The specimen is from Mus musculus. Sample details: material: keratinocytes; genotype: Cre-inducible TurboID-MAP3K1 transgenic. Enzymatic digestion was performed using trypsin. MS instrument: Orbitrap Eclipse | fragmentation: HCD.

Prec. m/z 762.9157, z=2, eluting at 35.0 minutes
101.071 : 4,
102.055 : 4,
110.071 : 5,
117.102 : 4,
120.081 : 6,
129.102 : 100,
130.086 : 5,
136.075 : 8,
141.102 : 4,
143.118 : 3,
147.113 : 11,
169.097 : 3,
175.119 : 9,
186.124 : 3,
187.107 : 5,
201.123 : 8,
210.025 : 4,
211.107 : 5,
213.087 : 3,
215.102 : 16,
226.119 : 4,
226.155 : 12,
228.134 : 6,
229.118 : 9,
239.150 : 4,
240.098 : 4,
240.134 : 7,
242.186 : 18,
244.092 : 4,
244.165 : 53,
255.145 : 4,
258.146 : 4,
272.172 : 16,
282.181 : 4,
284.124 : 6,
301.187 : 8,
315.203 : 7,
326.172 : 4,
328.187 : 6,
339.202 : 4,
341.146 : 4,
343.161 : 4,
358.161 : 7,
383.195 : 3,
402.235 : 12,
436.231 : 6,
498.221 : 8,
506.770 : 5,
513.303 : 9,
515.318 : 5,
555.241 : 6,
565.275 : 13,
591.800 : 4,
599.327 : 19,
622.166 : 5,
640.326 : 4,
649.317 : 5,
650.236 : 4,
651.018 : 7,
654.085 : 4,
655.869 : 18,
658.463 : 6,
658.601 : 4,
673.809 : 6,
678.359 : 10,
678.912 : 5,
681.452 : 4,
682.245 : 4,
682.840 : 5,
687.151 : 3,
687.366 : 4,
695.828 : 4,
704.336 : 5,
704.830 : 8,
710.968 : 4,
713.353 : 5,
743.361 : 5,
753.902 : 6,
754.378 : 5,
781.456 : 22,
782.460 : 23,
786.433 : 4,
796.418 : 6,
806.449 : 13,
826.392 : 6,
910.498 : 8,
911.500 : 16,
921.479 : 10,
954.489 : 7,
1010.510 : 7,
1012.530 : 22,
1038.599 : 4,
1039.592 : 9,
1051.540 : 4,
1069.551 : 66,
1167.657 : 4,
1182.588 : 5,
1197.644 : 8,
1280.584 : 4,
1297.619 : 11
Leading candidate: VDLKGPEVD(cam)ISAPK, 0.70
Neutral mass: 1523.817 Da
Labelled peaks: y1 (147.113), y2 (244.165), y3 (315.203), y4 (402.235), y5 (515.318), y6 (687.366), y7 (786.433), y9 (1012.530), y9^2+ (506.770), y10 (1069.551), y11 (1197.644), y11^2+ (599.327), y12^2+ (655.869), b2 (215.102), b3 (328.187), b5 (513.303), b9 (1010.510), y1-H2O (129.102), y1-NH3 (130.086), y2-H2O (226.155), y10-H2O (1051.540), a2 (187.107), internal GPE (284.124), internal PEV (326.172), internal GPEV (383.195), internal PEVD(cam) (498.221), E immonium (102.055)